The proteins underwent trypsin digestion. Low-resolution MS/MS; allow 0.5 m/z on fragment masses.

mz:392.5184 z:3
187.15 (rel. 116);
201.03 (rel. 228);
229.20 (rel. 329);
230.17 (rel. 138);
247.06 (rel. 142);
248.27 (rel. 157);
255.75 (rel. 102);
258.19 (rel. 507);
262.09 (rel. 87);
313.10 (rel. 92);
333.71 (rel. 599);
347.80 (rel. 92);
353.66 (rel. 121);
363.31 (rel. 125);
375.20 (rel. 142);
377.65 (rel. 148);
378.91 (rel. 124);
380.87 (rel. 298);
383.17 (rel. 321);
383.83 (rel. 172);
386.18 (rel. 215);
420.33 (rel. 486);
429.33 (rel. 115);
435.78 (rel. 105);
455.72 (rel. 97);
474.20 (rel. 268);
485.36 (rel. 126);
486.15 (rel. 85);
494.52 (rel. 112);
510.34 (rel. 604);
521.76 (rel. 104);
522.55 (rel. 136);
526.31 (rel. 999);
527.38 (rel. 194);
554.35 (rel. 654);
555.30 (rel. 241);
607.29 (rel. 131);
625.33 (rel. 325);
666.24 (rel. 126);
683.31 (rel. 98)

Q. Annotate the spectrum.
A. 248.27 is y2 | 255.75 is y4++ | 333.71 is b5++ | 363.31 is y3 | 378.91 is y6++ | 420.33 is b3 | 510.34 is y4 | 625.33 is y5

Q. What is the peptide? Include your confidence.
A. {"KYQMDFDTK": 0.99}

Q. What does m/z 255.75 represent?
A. m/z 255.75 represents y4++, namely the last 4 residues (FDTK), charge 2+.

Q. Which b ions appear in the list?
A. b3 and b5.

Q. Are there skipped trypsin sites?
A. After K1; 1 in total.

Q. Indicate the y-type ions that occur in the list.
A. y2, y3, y4, y5 and y6.